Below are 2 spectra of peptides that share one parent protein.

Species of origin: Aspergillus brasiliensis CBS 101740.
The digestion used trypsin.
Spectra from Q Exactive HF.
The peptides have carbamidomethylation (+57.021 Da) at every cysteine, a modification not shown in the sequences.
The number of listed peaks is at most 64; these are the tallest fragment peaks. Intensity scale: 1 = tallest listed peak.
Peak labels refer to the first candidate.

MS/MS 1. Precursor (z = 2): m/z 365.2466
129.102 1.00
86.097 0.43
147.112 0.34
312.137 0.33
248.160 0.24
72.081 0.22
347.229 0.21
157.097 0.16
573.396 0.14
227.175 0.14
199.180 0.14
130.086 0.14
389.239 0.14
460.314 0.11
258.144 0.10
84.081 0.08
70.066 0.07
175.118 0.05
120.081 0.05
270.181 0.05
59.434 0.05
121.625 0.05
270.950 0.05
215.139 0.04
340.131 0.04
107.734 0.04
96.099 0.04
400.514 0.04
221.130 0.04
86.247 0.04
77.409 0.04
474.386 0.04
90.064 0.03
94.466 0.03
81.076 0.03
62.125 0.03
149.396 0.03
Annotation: 129.10 = a2 | 86.10 = imm. L/I | 147.11 = y1 | 248.16 = y2 | 72.08 = imm. V | 347.23 = y3 | 157.10 = b2 | 573.40 = y5 | 227.18 = int(LI) | 199.18 = int(LI-CO) | 130.09 = y1-NH3 | 460.31 = y4 | 84.08 = imm. K-NH3 | 270.18 = b3
Call: GVLIVTK (99%)

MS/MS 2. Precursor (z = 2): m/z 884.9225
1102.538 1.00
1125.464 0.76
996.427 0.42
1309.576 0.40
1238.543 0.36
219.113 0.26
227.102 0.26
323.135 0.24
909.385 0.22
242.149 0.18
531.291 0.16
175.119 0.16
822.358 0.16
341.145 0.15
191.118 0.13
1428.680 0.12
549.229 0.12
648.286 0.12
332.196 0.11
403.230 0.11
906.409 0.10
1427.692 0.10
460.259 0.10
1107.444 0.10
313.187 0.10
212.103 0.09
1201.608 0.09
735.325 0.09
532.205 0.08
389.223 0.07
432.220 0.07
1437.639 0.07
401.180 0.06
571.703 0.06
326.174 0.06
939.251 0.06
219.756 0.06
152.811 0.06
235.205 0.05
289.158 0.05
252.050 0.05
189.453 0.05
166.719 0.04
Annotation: 1125.46 = y10 | 996.43 = y9 | 1309.58 = y12 | 1238.54 = y11 | 219.11 = b2 | 909.39 = y8 | 242.15 = int(LQ) | 531.29 = b5 | 175.12 = y1 | 822.36 = y7 | 191.12 = a2 | 648.29 = y5 | 332.20 = b3 | 460.26 = b4 | 1107.44 = y10-H2O | 313.19 = int(LQA) | 735.33 = y6 | 432.22 = y3 | 1437.64 = y13
Call: AFLQAIESSSSSEQER (99%)

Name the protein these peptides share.
Uncharacterized protein (ASPBRDRAFT_78426, A0A1L9U7X2).

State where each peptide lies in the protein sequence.
GVLIVTK (154-160), AFLQAIESSSSSEQER (161-176).

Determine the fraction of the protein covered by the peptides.
23/306 residues (8%).